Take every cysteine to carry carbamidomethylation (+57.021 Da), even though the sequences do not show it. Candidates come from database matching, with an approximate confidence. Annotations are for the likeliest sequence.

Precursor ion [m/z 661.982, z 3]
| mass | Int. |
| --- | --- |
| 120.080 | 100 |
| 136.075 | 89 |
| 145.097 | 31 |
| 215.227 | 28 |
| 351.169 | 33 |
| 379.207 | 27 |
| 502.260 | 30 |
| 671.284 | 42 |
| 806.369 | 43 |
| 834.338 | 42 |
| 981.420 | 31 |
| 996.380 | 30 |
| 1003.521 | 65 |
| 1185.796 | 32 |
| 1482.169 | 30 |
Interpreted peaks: 120.080 (immonium F) | 136.075 (immonium Y) | 502.260 (y9++) | 671.284 (b6+) | 834.338 (b7+) | 981.420 (b8+) | 1003.521 (y9+)
Possible identities: {"DRGNNNYFPAELMTVSR": 0.60, "none of these": 0.40}

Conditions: The sample was obtained from Caenorhabditis elegans. Sample details: material: embryos; treatment: heat stress (26 °C); extract: GFP-Trap immunoprecipitation. The peptides result from digestion with trypsin. Recorded with HCD fragmentation (instrument: Orbitrap Exploris 480).